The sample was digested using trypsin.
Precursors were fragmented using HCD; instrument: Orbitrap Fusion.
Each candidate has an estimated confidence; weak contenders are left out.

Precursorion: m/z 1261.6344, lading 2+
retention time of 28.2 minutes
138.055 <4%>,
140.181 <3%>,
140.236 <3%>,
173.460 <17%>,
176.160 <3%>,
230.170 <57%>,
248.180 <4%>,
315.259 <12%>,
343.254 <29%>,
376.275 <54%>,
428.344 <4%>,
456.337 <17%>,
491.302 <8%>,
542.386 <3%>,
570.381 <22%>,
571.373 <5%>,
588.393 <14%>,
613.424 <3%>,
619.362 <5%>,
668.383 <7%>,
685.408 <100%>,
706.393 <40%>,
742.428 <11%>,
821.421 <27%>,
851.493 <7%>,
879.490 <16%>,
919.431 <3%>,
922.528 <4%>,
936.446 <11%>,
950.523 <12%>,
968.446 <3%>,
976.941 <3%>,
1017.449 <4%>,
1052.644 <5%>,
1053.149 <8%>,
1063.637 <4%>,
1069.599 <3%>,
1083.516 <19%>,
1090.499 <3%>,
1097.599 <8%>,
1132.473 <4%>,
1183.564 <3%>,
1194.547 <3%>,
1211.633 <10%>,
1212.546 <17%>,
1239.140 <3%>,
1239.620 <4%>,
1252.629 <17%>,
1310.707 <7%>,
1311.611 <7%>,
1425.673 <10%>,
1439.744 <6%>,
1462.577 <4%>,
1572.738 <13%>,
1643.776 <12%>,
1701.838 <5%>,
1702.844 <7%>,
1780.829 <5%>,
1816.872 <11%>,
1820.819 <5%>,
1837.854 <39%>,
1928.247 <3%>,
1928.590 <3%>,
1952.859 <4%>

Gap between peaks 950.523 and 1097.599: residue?
The spacing of 147.076 matches phenylalanine (F), whose residue mass is 147.068.

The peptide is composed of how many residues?
Its length is 18 residues.

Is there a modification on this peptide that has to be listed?
The answer is yes: a TMT 6/10/11-plex tag on the N-terminus, deamidation on N4 and a TMT 6/10/11-plex tag on K18.

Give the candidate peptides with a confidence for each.
[TMT6plex]-ILNN[Deamidated]GHAFNVEFDDSQDK[TMT6plex] (99%)

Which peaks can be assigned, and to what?
* 376.275 = y1+ +K[TMT6plex]
* 491.302 = y2+ +D
* 619.362 = y3+ +Q
* 706.393 = y4+ +S
* 821.421 = y5+ +D
* 936.446 = y6+ +D
* 1083.516 = y7+ +F
* 1212.546 = y8+ +E
* 1311.611 = y9+ +V
* 1425.673 = y10+ +N
* 1572.738 = y11+ +F
* 1643.776 = y12+ +A
* 1780.829 = y13+ +H
* 1837.854 = y14+ +G
* 919.431 = y14++
* 1952.859 = y15+ +N[Deamidated]
* 976.941 = y15++
* 1090.499 = y17++ +LN
* 343.254 = b1+ +[TMT6plex]-I
* 456.337 = b2+ +L
* 570.381 = b3+ +N
* 685.408 = b4+ +N[Deamidated]
* 742.428 = b5+ +G
* 879.490 = b6+ +H
* 950.523 = b7+ +A
* 1097.599 = b8+ +F
* 1211.633 = b9+ +N
* 1310.707 = b10+ +V
* 1439.744 = b11+ +E
* 1701.838 = b13+ +FD
* 1816.872 = b14+ +D
* 1194.547 = y8-H2O+
* 1820.819 = y14-NH3+
* 668.383 = b4-NH3+
* 315.259 = a1+
* 428.344 = a2+
* 542.386 = a3+
* 851.493 = a6+
* 922.528 = a7+
* 1069.599 = a8+
* 1252.629 = precursor-H2O++
* 230.170 = intact tag
* 1702.844 = b13+ M+1

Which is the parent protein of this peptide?
Carbonic anhydrase 2 (CA2, P00918), residues 59 to 76.